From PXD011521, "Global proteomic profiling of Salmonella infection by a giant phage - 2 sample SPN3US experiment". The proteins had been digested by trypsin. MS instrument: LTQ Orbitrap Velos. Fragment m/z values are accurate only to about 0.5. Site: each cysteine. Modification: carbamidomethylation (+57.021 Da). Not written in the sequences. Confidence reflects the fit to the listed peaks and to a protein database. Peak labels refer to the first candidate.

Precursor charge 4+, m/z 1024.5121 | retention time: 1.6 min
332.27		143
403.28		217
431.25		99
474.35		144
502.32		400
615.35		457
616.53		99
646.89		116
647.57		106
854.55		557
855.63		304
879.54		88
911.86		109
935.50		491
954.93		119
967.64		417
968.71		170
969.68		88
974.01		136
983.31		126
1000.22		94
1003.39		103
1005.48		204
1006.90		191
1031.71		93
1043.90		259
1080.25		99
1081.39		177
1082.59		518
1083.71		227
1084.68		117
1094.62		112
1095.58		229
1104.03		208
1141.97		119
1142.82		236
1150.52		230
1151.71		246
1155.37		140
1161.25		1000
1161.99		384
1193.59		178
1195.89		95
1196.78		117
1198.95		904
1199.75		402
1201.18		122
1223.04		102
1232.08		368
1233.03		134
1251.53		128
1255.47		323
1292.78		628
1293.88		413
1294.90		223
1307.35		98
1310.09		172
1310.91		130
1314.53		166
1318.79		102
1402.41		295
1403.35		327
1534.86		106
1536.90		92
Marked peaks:
- y8+, 854.55
- y9+ +L, 967.64
- y10+ +D, 1082.59
- y12+ +PI, 1292.78
- y12++, 646.89
- y14+ +NQ, 1534.86
- y23++, 1307.35
- y26+++ +EQH, 1003.39
- y31+++, 1161.25
- y32+++ +I, 1198.95
- y34+++ +AV, 1255.47
- b3+ +APY, 332.27
- b4+ +A, 403.28
- b5+ +V, 502.32
- b6+ +I, 615.35
- b25++, 1402.41
- b25+++, 935.50
- b27+++ +PI, 1005.48
- b20++ or b29+++, 1081.39
- y20++ or b21++, 1150.52
- b6+ isotope, 616.53
- y8+ isotope, 855.63
- y9+ isotope, 968.71
- y10+ isotope, 1083.71
- y12+ isotope, 1293.88
Top candidate: APYAVIGDATEEQHLSLHDNHFDNQPIDLPLDVLLGK - 0.99
Mods: none; Calculated monoisotopic mass: 4094.0385 Da; Precursor error: -4.7 ppm; Bonds covered: 11 of 36; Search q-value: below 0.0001; Observed mass: 4094.019 Da; Order not fixed by the main ion series: A1-Y3, G7-E11, E12-H14, L15-D23, N24-Q25, P26-I27, P30-K37